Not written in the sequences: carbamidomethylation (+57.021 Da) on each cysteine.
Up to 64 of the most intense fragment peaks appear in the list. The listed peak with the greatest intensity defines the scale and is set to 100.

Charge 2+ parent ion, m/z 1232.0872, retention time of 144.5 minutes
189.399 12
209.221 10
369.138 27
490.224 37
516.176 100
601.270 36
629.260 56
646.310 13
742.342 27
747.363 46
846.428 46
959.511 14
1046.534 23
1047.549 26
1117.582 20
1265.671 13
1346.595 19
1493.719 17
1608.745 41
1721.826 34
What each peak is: 369.14 = b4; 490.22 = y4; 516.18 = b5; 629.26 = b6; 646.31 = y6; 742.34 = b7; 747.36 = y7; 846.43 = y8; 959.51 = y9; 1046.53 = y10; 1117.58 = y11; 1346.60 = b12; 1493.72 = y14; 1608.75 = y15; 1721.83 = y16
Hits: {"(pyro)-QAADM(ox)ILLDDNFASIVTGVEEGR": 0.99}
Molecular formula: C105H167N27O39S; Precursor error: -1.5 ppm; Intensity explained: 84%; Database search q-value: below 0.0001; Neutral mass: 2462.160 Da; Order taken from the database: Q1-D4, D10-F12, G18-V19, E20-R23

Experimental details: Derived from Homo sapiens. Sample conditions: material: retinal pigment epithelium, organelle-enriched fraction; clinical group: early AMD (Minnesota Grading System stage 2). Enzyme used for proteolysis: trypsin. The instrument was Orbitrap Fusion Lumos.